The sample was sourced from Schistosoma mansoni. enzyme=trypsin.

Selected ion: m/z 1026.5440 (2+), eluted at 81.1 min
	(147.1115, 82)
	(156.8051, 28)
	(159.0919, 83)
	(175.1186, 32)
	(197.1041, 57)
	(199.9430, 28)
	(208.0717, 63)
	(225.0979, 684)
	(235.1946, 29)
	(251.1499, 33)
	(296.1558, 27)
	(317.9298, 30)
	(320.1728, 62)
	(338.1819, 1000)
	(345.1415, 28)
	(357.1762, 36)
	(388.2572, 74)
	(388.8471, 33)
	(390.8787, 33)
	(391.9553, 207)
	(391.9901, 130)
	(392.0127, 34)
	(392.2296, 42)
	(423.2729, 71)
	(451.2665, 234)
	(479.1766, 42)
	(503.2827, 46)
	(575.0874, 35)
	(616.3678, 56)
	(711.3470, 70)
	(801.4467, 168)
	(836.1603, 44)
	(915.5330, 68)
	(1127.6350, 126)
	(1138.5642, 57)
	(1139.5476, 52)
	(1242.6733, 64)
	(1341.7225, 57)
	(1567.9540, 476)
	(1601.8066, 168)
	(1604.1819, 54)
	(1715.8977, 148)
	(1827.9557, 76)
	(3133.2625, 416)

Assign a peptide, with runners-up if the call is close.
SHLIMEVDNVLGQLDGALK (prob. 0.99)

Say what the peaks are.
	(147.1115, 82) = y1
	(156.8051, 28) = ?
	(159.0919, 83) = ?
	(175.1186, 32) = ?
	(197.1041, 57) = a2
	(199.9430, 28) = ?
	(208.0717, 63) = ?
	(225.0979, 684) = b2
	(235.1946, 29) = ?
	(251.1499, 33) = internal-HL
	(296.1558, 27) = ?
	(317.9298, 30) = ?
	(320.1728, 62) = b3-H2O
	(338.1819, 1000) = b3
	(345.1415, 28) = ?
	(357.1762, 36) = internal-QLD
	(388.2572, 74) = y4
	(388.8471, 33) = ?
	(390.8787, 33) = ?
	(391.9553, 207) = ?
	(391.9901, 130) = ?
	(392.0127, 34) = ?
	(392.2296, 42) = ?
	(423.2729, 71) = a4
	(451.2665, 234) = b4
	(479.1766, 42) = ?
	(503.2827, 46) = y5
	(575.0874, 35) = ?
	(616.3678, 56) = y6
	(711.3470, 70) = b6
	(801.4467, 168) = y8
	(836.1603, 44) = ?
	(915.5330, 68) = ?
	(1127.6350, 126) = y11
	(1138.5642, 57) = b10
	(1139.5476, 52) = ?
	(1242.6733, 64) = y12
	(1341.7225, 57) = y13
	(1567.9540, 476) = ?
	(1601.8066, 168) = y15
	(1604.1819, 54) = ?
	(1715.8977, 148) = ?
	(1827.9557, 76) = y17
	(3133.2625, 416) = ?

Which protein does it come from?
Paramyosin (P06198), residues 138 to 156; it is shared, with other genes numbering 1.

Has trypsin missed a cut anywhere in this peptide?
The peptide contains none.

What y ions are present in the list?
y1, y4, y5, y6, y8, y11, y12, y13, y15 and y17.

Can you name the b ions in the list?
b2, b3, b4, b6 and b10.